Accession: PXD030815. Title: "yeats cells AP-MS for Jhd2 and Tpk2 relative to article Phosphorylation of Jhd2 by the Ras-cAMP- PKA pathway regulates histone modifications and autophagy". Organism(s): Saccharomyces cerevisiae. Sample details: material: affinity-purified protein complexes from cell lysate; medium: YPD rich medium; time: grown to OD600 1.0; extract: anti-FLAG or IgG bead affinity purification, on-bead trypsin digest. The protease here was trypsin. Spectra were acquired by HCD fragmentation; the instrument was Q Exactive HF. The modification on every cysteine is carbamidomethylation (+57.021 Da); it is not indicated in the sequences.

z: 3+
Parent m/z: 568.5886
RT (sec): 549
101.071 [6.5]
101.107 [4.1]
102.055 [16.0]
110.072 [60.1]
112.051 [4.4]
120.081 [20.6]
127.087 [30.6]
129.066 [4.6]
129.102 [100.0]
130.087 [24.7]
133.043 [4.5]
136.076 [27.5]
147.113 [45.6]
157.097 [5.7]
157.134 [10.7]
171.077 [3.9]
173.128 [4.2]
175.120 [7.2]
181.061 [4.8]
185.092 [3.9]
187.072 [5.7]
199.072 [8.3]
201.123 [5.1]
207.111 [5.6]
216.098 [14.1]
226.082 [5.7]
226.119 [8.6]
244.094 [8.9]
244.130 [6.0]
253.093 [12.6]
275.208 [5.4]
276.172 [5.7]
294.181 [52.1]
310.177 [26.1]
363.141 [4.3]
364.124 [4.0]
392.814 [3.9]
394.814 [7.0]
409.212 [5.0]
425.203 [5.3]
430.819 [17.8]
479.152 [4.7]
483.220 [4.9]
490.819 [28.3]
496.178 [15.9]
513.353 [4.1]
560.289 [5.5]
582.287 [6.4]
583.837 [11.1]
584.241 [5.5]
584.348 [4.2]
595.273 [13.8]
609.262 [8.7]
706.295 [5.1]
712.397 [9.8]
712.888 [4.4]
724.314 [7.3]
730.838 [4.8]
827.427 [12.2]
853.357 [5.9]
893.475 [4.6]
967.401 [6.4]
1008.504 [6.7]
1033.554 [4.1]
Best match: NEHDIKNEEGEDFK, very high, 99%
Mods: none | Elemental formula: C71H106N20O29 | Error: +0.3 ppm | Backbone bonds with an ion: 10 of 13 | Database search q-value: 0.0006 | Protein's organism: Saccharomyces cerevisiae | Termini: one end was not made by the enzyme | Order taken from the database: N1-E2, H3-D4, G10-E11
Interpreted peaks:
101.11 Imm-K
102.06 Imm-E
110.07 Imm-H
120.08 Imm-F
129.10 y1-H2O
130.09 y1-NH3
147.11 y1
187.07 int EG
216.10 a2
226.08 b2-H2O
244.09 b2
253.09 int HD
276.17 y2-H2O
294.18 y2
363.14 b3-H2O
364.12 b3-NH3
409.21 y3
479.15 b4-NH3
496.18 b4
595.27 y5
609.26 b5
724.31 y6
730.84 y12^2
853.36 y7
967.40 y8